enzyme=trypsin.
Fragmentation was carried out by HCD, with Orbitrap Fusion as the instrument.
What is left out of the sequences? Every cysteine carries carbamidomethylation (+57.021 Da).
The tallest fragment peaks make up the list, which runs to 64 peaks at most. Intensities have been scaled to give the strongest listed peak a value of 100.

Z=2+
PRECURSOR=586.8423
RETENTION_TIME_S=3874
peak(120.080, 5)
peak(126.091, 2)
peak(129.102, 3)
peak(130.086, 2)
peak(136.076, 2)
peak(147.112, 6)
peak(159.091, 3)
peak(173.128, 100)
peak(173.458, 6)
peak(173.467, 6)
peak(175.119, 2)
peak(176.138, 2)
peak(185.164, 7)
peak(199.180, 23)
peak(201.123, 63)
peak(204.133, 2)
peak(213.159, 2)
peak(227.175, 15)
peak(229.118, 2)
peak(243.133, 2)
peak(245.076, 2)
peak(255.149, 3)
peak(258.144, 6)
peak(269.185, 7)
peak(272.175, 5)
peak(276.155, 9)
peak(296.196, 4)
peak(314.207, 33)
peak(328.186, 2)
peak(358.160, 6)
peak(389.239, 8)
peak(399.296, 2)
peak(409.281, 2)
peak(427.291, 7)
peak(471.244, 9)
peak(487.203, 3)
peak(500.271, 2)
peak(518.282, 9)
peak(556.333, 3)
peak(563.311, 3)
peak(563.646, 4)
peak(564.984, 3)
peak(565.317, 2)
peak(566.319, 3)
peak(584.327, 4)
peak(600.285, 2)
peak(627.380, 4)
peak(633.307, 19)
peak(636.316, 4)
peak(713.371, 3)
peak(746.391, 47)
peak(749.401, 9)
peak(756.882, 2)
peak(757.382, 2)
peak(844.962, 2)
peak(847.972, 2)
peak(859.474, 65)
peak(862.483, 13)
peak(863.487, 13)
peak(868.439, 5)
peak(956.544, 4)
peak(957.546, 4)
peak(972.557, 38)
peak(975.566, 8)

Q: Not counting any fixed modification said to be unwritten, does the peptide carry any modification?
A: No modifications to list.

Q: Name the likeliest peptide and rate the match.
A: SLILLDEIEK - 0.99

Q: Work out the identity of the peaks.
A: [(147.112, "y1"), (276.155, "y2"), (389.239, "y3"), (518.282, "y4"), (633.307, "y5"), (746.391, "y6"), (859.474, "y7"), (972.557, "y8"), (201.123, "b2"), (314.207, "b3"), (427.291, "b4"), (129.102, "y1-H2O"), (130.086, "y1-NH3"), (258.144, "y2-H2O"), (500.271, "y4-H2O"), (296.196, "b3-H2O"), (409.281, "b4-H2O"), (173.128, "a2"), (399.296, "a4"), (199.180, "int. LI-CO"), (227.175, "int. LI"), (229.118, "int. LD"), (243.133, "int. EI"), (245.076, "int. DE"), (358.160, "int. LDE"), (471.244, "int. LLDE"), (487.203, "int. DEIE")]